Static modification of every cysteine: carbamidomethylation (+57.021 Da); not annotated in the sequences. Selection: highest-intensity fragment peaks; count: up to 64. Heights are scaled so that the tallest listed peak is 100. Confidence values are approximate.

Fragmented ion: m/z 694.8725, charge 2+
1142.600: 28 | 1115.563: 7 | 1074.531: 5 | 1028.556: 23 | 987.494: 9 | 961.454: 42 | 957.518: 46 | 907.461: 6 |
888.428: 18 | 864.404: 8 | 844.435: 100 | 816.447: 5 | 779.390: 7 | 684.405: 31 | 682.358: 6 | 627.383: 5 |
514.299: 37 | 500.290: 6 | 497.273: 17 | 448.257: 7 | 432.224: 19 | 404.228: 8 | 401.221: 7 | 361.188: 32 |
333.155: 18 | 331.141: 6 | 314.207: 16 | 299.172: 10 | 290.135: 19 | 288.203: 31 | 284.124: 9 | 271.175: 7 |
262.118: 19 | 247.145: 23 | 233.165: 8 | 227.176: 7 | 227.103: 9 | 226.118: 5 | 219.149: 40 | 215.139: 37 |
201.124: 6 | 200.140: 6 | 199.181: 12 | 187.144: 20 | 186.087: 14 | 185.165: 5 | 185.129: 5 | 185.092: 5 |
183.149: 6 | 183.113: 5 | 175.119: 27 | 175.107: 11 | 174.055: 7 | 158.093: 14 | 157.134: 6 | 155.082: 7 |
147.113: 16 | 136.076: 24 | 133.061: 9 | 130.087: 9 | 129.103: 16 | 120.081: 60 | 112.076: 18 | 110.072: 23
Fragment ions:
120.08  Imm-F
157.13  internal AI-CO
158.09  y1-NH3
175.12  y1
185.13  internal AI
186.09  internal NA
219.15  a2
227.10  internal PE
247.15  b2
262.12  internal FN
271.18  y2-NH3
288.20  y2
299.17  internal NAI
331.14  internal ICG
333.16  internal FNA
361.19  b3
404.23  a4
432.22  b4
497.27  y4-NH3
514.30  y4
627.38  y5
684.41  y6
844.44  y7
957.52  y8
1028.56  y9
1142.60  y10
Rank 1: VFNAICGLPELR
ID confidence: 0.99
Modified residues: only the fixed ones
Formula: C62H101N17O17S
Theoretical neutral mass: 1387.7282 Da
Precursor mass error: +1.6 ppm
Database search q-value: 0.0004
Neutral mass: 1387.730 Da
Order not shown by the fragments: V1-F2, P9-E10

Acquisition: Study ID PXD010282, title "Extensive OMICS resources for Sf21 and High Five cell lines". The study covers Spodoptera frugiperda and Trichoplusia ni. Sample conditions: strain: Sf21; material: cells; extract: tryptic peptides, high pH reversed-phase prefractionated; method: MaxQuant Andromeda peak list, HCD FTMS. Protease: trypsin. Multiply charged fragments may be listed at their singly charged m/z, since the data were charge-deconvoluted.